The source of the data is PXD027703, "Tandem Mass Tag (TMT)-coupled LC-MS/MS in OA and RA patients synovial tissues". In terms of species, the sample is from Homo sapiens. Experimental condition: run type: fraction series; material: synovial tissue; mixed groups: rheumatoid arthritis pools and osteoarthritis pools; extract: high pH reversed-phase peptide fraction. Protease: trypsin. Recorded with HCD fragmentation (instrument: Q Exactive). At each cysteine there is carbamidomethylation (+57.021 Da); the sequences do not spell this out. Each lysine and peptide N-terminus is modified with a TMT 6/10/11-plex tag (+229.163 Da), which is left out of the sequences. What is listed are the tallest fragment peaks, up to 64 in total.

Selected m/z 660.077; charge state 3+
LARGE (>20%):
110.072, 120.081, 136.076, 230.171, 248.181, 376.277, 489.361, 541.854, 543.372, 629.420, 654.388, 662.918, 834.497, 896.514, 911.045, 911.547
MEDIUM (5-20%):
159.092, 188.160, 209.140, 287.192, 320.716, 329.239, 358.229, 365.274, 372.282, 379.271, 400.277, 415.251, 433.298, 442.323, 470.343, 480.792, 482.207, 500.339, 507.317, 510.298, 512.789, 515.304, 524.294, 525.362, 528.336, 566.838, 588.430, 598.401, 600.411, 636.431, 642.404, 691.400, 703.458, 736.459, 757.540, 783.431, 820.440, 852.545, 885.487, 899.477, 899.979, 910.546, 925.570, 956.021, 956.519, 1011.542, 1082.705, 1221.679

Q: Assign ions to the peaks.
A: 376.277: y1 +K | 507.317: y2 +M | 654.388: y3 +F | 783.431: y4 +E | 896.514: y5 +I | 1011.542: y6 +D | 1221.679: y8 +PL | 287.192: b1 +G | 400.277: b2 +L | 757.540: b3 +K | 379.271: b3++ | 1082.705: b6 +PLD | 541.854: b6++ | 598.401: b7++ +I | 662.918: b8++ +E | 736.459: b9++ +F | 372.282: a2 | 120.081: Imm-F | 230.171: intact tag

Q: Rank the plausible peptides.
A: GLKPLDIEFMK
ID confidence: confident
Could also be: none

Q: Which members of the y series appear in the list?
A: y1, y2, y3, y4, y5, y6 and y8.

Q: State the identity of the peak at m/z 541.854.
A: The ion b6++ gives the peak at m/z 541.854; it corresponds to the first 6 residues (GLKPLD), charge 2+.

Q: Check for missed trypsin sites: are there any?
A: No, none.